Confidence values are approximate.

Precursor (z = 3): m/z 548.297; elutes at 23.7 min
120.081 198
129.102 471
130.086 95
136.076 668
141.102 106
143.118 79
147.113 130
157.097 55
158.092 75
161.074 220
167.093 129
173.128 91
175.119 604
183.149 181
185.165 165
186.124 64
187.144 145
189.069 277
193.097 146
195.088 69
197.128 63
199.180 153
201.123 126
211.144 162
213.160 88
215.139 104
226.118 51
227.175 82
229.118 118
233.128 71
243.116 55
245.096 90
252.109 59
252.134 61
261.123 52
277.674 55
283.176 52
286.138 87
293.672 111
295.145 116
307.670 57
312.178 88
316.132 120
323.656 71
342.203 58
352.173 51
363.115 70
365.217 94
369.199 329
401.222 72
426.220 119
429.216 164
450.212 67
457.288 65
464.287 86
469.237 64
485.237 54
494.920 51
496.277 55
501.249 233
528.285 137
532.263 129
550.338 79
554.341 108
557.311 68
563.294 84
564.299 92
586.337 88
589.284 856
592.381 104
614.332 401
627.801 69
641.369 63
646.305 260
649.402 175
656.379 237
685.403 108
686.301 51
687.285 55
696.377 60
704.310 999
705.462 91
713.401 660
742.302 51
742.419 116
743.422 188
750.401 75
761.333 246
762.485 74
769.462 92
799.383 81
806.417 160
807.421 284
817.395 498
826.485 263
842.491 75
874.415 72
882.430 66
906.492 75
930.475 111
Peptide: K[Carbamidomethyl]PM[Oxidation]ALVILDGYGHR - 40%; alternatively [Carbamidomethyl]-KPM[Oxidation]ALVILDGYGHR - 35%; alternatively something unlisted - 25%
These differ only in where the modification sits.
Peak annotations under the best match:
immonium Y	136.08
y1-NH3	158.09
internal GH-CO	167.09
y1	175.12
internal LV-CO	185.17
internal GH	195.09
internal IL-CO	199.18
internal LD-CO	201.12
internal LV	213.16
internal IL	227.18
internal LD	229.12
internal PM[Oxidation]	245.10
b2	283.18
internal LDG	286.14
y5++	295.15
b5++	307.67
y2	312.18
internal PM[Oxidation]A	316.13
internal ILD	342.20
y3-NH3	352.17
y3	369.20
internal PM[Oxidation]AL	429.22
b4	501.25
internal PM[Oxidation]ALV	528.29
y4	532.26
b5-CH4SO	550.34
a5	586.34
y5	589.28
b5	614.33
internal PM[Oxidation]ALVI	641.37
b6-CH4SO	649.40
a6	685.40
y6-H2O	686.30
y6-NH3	687.29
b6-NH3	696.38
y6	704.31
b6	713.40
b7-CH4SO	762.49
y7-H2O	799.38
y7	817.40
b7	826.49
y8	930.48

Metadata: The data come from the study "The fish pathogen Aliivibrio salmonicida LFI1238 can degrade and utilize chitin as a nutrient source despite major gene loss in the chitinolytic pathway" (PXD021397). Species: Aliivibrio salmonicida LFI1238. Conditions of this sample: strain: LFI1238; medium: minimal medium with 1% beta-chitin as sole carbon source; time: mid-exponential phase. Peptides were generated by digestion with trypsin. The mass spectrometer used was Q Exactive, with HCD as the fragmentation method.